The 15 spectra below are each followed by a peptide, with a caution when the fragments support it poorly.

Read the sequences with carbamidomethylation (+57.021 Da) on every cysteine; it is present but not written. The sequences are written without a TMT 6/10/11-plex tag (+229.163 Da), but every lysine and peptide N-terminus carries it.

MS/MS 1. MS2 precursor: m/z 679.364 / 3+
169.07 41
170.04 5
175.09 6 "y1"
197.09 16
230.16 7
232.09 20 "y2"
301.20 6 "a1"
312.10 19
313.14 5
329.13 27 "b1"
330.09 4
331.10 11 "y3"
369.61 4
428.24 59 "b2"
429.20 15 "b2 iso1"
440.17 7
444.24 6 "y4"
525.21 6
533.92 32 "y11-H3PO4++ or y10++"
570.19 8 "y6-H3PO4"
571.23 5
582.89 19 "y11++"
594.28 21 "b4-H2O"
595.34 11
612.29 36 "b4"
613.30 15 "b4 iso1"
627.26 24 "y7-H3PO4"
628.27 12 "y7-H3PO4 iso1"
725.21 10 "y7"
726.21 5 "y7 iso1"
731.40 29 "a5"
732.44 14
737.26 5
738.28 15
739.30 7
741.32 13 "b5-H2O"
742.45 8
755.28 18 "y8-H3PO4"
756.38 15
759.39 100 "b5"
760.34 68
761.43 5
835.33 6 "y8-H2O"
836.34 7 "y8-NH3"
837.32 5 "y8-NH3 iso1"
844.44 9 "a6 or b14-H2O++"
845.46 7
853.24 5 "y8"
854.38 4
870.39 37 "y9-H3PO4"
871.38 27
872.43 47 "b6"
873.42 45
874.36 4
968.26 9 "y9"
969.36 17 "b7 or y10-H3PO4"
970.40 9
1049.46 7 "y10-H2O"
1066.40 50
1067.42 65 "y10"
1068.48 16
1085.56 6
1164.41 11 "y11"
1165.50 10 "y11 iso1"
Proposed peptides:
* VVPSFLPVDQGGS[Phospho]LVGR (very high)
Matched intensity: 62%
Order not fixed by the main ion series: P3-S4, G11-S13

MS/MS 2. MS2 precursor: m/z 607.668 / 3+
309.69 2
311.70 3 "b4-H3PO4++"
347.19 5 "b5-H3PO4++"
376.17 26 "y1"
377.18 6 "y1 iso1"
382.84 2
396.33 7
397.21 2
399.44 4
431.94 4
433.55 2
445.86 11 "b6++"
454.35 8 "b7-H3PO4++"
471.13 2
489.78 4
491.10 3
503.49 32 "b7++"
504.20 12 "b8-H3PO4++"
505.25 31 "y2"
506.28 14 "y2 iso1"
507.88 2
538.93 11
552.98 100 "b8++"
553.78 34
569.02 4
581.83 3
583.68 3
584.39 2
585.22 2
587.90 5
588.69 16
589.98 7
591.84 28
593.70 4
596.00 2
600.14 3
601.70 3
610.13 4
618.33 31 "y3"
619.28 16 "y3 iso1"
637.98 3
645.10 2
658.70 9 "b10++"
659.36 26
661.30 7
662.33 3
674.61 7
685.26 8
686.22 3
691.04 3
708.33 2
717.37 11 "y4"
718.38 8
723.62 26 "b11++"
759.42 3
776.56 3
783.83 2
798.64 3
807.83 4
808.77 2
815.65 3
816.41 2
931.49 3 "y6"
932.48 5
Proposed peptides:
* S[Phospho]VSHAVDVVLEK (moderate)
* SVS[Phospho]HAVDVVLEK (very low)
Same sequence; the site is what is uncertain.

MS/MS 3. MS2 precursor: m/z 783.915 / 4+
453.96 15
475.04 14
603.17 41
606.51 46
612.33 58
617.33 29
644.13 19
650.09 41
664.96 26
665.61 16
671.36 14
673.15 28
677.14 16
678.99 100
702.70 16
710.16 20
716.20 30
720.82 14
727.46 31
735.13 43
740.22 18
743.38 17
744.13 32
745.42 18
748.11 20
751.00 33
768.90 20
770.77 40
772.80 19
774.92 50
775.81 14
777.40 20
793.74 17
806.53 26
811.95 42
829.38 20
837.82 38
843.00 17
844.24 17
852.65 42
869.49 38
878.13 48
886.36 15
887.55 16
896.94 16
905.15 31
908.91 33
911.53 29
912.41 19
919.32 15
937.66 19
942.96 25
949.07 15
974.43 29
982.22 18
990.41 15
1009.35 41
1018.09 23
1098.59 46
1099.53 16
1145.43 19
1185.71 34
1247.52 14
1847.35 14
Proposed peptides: no reliable match

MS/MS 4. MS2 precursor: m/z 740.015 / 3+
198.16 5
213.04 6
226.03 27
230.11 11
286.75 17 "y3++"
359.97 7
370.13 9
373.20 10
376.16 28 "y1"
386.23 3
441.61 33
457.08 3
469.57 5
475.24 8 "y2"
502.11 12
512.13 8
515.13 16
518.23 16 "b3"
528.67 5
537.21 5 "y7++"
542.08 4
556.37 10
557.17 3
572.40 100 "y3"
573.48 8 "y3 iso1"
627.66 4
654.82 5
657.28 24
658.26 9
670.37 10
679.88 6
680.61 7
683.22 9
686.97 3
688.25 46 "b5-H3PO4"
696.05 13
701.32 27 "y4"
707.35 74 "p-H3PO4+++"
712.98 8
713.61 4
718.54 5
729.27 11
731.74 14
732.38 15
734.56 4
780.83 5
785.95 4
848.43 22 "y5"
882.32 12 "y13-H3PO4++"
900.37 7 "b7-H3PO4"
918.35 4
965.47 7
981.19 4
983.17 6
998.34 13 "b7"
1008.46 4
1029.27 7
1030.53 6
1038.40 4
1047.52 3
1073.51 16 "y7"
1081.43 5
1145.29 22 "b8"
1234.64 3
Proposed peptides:
* GACST[Phospho]PDM[Oxidation]PQFEPVK (moderate)
* GACS[Phospho]TPDM[Oxidation]PQFEPVK (very low)
Same sequence; the site is what is uncertain.

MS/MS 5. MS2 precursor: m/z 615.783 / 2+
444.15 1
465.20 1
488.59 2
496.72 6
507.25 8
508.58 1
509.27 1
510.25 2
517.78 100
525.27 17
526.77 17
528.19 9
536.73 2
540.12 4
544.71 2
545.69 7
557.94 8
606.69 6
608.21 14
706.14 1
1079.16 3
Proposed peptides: no peptide assigned

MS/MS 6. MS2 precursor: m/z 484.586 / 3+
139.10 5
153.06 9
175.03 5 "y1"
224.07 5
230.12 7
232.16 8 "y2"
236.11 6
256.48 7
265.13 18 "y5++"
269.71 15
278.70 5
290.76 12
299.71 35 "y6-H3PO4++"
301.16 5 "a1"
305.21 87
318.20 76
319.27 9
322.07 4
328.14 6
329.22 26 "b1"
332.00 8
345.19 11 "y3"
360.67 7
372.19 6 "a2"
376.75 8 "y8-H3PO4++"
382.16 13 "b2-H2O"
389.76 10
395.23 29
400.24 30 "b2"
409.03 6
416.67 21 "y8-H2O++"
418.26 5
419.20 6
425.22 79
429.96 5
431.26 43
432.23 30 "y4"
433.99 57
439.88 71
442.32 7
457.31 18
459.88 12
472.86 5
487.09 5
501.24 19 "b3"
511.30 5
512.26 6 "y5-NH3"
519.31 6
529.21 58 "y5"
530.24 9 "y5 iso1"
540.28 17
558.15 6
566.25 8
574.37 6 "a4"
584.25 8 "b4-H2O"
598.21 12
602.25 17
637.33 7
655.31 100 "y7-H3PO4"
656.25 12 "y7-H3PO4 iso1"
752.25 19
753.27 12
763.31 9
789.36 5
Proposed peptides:
* VATTPGS[Phospho]PSLGR (very high)
Matched intensity: 37%
Order not fixed by the main ion series: T4-S7

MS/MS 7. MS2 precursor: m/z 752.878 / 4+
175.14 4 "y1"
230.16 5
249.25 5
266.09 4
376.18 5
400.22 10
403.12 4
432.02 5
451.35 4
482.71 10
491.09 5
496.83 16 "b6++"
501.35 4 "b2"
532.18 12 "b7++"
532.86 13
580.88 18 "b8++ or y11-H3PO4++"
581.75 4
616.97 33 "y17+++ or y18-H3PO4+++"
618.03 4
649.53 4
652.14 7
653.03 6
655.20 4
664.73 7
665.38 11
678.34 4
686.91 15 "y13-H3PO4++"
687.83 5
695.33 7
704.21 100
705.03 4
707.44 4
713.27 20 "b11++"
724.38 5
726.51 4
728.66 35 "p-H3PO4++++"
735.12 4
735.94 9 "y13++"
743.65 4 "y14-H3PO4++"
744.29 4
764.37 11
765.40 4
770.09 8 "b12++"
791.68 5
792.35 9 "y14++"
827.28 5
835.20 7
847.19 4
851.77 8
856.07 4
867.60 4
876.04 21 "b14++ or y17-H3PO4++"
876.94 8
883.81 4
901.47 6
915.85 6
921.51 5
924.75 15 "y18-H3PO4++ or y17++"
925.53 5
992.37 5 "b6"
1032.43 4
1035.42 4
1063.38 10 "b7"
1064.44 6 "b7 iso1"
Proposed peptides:
* RDFTNEAPPAPLPDASAS[Phospho]PLSPHRR (low)
* RDFTNEAPPAPLPDASASPLS[Phospho]PHRR (very low)
* RDFTNEAPPAPLPDAS[Phospho]ASPLSPHRR (very low)
Same sequence; the site is what is uncertain.

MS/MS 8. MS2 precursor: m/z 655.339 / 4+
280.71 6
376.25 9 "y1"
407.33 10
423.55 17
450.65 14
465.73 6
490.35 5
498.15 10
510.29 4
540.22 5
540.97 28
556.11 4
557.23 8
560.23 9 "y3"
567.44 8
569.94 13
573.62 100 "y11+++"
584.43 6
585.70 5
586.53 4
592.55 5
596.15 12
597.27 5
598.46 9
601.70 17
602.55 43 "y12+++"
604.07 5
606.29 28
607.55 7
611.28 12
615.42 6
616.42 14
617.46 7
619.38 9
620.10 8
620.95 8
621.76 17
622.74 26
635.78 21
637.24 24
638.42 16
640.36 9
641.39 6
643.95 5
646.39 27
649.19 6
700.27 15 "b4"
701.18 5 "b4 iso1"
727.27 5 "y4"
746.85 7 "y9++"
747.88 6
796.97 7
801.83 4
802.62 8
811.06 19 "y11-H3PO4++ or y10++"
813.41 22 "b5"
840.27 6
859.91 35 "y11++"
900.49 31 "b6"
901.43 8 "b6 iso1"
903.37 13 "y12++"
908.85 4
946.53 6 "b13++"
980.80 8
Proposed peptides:
* IEEVLSPEGS[Phospho]PSKS[Phospho]PSK (moderate)
* IEEVLSPEGSPS[Phospho]KS[Phospho]PSK (very low)
* IEEVLSPEGS[Phospho]PSKSPS[Phospho]K (very low)
Same sequence; the site is what is uncertain.

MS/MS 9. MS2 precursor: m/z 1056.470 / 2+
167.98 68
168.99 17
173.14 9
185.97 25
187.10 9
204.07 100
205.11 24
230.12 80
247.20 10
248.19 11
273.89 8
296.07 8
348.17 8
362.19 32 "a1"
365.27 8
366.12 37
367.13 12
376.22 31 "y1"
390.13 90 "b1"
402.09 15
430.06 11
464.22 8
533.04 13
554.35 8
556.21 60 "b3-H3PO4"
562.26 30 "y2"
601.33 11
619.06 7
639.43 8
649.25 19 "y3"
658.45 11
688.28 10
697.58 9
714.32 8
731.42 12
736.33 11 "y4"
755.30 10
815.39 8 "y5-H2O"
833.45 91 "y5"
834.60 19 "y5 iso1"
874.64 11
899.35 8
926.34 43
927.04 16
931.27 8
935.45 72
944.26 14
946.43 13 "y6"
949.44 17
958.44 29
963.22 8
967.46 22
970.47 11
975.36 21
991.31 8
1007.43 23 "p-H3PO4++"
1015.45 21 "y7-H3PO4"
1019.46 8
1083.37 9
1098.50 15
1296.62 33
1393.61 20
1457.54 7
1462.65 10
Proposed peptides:
* CPS[Phospho]PTM[Oxidation]S[Phospho]LPSSWK (high)
* CPS[Phospho]PT[Phospho]M[Oxidation]SLPSSWK (very low)
Same sequence; the site is what is uncertain.
Matched intensity: 32%
Order not fixed by the main ion series: P2-S7

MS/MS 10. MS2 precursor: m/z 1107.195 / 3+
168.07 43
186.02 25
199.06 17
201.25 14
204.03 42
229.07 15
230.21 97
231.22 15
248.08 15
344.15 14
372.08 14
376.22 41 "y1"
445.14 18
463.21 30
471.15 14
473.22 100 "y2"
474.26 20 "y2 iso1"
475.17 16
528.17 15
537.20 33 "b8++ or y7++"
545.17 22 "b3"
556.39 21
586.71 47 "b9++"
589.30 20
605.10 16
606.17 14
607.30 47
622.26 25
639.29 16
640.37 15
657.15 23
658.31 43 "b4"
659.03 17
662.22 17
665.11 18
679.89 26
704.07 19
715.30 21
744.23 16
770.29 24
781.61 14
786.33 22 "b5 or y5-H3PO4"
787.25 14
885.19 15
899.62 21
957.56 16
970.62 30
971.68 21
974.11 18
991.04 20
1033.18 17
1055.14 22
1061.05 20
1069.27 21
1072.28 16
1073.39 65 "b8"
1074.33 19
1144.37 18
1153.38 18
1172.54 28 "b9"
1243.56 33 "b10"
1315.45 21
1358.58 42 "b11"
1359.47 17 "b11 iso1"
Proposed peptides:
* TDVIQGDDVADATSEVEVSSTSETT[Phospho]PK (high)
Matched intensity: 32%
Order not fixed by the main ion series: T1-V3, Q5-D8, A12-T25

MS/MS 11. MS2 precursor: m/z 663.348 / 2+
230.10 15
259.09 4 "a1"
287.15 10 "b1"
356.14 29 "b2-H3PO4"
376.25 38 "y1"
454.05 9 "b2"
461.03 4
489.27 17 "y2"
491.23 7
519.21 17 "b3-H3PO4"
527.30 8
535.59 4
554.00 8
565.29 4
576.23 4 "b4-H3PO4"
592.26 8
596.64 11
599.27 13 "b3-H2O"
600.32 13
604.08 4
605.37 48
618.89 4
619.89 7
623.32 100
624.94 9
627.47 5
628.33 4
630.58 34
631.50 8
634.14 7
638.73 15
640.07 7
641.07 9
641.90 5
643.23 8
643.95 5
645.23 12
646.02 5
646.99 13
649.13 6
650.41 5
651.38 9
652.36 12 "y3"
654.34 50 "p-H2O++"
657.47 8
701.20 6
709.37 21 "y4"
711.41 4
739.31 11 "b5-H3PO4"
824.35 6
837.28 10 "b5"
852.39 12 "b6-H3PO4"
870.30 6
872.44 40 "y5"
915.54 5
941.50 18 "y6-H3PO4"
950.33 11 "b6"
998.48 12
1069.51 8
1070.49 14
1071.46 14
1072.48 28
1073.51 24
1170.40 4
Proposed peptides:
* GS[Phospho]YGYIK (very high)
Matched intensity: 37%
Order not fixed by the main ion series: none

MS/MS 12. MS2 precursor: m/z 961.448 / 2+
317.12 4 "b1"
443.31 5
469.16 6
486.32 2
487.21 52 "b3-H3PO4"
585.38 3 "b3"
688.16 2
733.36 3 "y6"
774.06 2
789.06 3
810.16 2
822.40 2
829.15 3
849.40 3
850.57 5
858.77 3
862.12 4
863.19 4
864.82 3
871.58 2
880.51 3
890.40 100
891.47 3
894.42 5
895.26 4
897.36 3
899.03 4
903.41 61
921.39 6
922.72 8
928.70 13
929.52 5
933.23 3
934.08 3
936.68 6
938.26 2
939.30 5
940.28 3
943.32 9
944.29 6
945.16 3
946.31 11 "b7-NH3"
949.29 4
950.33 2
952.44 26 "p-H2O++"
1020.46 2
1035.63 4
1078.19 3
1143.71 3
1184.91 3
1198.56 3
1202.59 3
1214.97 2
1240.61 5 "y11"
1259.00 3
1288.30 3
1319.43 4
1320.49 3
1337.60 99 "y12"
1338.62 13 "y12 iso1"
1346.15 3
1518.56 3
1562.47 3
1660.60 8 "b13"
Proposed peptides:
* STS[Phospho]PPPSPEVWADSR (high)
Matched intensity: 39%
Order not fixed by the main ion series: T2-S3, P5-E9, V10-D13, S14-R15

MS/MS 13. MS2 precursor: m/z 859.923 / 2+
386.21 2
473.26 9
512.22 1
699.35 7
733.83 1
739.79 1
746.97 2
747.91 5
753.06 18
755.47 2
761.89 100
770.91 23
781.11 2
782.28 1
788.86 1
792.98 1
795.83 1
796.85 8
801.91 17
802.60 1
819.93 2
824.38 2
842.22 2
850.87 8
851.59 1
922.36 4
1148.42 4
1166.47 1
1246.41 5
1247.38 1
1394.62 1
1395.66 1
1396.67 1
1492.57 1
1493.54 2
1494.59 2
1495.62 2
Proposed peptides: no confident match

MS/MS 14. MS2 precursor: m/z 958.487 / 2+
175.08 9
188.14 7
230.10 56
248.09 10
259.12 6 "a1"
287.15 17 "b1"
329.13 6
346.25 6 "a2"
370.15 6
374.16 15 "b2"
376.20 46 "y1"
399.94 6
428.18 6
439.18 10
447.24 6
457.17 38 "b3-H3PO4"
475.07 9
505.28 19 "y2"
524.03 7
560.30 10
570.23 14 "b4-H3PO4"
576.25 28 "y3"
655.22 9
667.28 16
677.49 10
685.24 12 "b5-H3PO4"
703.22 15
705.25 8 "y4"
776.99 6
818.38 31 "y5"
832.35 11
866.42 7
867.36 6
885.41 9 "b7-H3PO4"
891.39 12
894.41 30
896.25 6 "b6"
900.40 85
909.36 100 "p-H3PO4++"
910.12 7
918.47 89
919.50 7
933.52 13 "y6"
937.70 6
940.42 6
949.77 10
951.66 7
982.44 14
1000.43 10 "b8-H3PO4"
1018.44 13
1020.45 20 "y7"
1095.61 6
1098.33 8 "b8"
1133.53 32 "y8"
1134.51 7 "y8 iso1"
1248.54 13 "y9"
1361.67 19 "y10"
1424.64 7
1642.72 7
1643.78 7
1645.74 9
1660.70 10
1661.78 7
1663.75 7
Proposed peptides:
* GST[Phospho]LDLSDLEAEK (high)
Matched intensity: 45%
Order not fixed by the main ion series: none

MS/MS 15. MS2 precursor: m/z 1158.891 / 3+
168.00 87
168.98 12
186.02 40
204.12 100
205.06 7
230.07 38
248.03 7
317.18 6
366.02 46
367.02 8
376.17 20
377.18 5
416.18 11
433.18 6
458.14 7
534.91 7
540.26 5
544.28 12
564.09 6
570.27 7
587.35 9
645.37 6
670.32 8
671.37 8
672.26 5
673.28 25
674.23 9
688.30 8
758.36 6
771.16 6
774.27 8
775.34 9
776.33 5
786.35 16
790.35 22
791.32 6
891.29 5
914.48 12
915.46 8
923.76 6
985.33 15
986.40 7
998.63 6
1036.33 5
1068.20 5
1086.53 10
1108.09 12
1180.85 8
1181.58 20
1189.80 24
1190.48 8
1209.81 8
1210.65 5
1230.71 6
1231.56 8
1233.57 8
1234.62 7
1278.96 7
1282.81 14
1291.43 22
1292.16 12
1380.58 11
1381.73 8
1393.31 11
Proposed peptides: no confident match

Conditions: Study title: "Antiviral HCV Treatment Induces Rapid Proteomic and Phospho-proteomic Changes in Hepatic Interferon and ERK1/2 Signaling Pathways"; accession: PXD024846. This sample is of Homo sapiens origin. The mass spectrometer was Orbitrap Fusion. Low-resolution MS/MS; allow 0.5 m/z on fragment masses.